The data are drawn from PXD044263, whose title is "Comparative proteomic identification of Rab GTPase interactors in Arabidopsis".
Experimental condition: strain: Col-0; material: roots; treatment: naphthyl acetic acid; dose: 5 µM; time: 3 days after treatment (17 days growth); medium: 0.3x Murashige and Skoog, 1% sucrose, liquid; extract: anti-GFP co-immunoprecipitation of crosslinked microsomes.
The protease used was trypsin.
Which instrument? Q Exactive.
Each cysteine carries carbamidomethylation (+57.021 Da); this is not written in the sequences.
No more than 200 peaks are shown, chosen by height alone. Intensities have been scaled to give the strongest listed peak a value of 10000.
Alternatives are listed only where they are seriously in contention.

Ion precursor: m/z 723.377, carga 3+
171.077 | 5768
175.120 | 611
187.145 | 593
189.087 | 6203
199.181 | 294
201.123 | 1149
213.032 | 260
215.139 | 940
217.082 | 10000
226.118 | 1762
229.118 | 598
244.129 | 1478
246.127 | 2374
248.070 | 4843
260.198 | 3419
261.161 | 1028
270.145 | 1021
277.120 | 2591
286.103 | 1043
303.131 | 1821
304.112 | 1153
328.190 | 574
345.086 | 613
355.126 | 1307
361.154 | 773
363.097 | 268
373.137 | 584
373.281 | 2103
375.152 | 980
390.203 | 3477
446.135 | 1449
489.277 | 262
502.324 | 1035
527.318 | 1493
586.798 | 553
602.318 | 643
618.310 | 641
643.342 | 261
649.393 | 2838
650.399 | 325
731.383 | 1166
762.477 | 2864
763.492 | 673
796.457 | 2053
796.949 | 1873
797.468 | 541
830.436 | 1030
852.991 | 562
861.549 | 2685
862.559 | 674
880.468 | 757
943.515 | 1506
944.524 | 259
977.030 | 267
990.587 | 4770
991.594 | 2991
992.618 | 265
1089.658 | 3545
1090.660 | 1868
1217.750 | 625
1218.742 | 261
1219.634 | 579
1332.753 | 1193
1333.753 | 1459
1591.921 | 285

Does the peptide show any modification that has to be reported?
None to report.

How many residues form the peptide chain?
A total of 19 residues.

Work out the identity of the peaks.
- y2 +IK, 260.198
- y3 +L, 373.281
- y3^2, 187.145
- y4 +E, 502.324
- y5 +F, 649.393
- y6 +L, 762.477
- y7 +V, 861.549
- y8 +E, 990.587
- y9 +V, 1089.658
- y10 +K, 1217.750
- y14^2, 796.457
- y15^2 +I, 852.991
- b2 +TD, 217.082
- b3 +S, 304.112
- b3-H2O, 286.103
- b4-H2O, 446.135
- a2, 189.087
- int(IS), 201.123
- int(VE), 229.118
- int(DK), 244.129
- int(SC), 248.070
- int(LF), 261.161
- int(FE), 277.120
- int(DSC-H2O), 345.086
- int(SCI), 361.154
- int(DSC), 363.097
- int(STAD), 375.152
- int(LFE), 390.203
- y5 isotope, 650.399
- y7 isotope, 862.559
- y8 isotope, 991.594
- y9 isotope, 1090.660

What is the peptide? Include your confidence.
{"TDSCISTADKVEVLFELIK": "99%"}

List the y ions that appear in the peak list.
y2, y3, y4, y5, y6, y7, y8, y9, y10, y14 and y15.

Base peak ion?
Ion b2 is the peak at m/z 217.082: the first 2 residues (TD), charge 1+.